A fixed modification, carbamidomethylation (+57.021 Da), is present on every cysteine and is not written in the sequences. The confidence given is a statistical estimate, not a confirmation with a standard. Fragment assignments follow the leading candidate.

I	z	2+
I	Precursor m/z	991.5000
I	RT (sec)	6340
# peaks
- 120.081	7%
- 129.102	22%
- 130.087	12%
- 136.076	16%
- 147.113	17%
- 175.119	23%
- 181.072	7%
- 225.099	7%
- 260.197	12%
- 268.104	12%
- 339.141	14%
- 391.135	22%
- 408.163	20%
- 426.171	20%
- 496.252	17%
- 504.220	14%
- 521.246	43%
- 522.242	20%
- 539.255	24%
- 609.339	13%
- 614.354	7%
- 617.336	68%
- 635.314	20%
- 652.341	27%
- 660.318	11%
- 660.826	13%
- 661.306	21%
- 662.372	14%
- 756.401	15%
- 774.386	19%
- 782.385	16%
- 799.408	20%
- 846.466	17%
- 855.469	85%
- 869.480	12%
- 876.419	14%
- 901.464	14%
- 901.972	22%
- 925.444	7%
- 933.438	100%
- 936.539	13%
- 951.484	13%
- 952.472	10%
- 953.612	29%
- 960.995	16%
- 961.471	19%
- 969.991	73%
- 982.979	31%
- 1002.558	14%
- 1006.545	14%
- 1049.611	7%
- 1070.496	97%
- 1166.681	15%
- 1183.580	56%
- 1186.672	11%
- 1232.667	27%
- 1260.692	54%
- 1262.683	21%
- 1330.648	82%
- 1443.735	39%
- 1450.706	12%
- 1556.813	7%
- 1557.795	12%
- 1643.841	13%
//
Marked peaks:
imm F	120.08
y(1)	175.12
b(1)	181.07
b(2)	268.10
b(3)	339.14
b(4)-H2O	408.16
b(4)	426.17
b(5)-H2O	521.25
b(5)	539.26
y(6)	617.34
b(6)	652.34
b(7)	799.41
y(9)	876.42
y(18)^2	901.46
y(18)^2 isotope	901.97
y(10)	933.44
parent-NH3^2	982.98
y(11)	1070.50
y(12)	1183.58
y(13)	1330.65
y(14)	1443.74
y(15)	1556.81
y(16)	1643.84
Peptide: [Carbamyl]-HSASLIFLHGSGDSGQGLR
Estimated confidence: good
Other candidates: none
Elemental formula: C84H132N28O28 | Cleavages seen: 12 of 18 | Organism: Homo sapiens | Observed mass: 1980.985 Da | Order not shown by the fragments: S11-D13, S14-L18

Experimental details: The specimen is from Homo sapiens. enzyme=trypsin. Fragment ions were generated by HCD.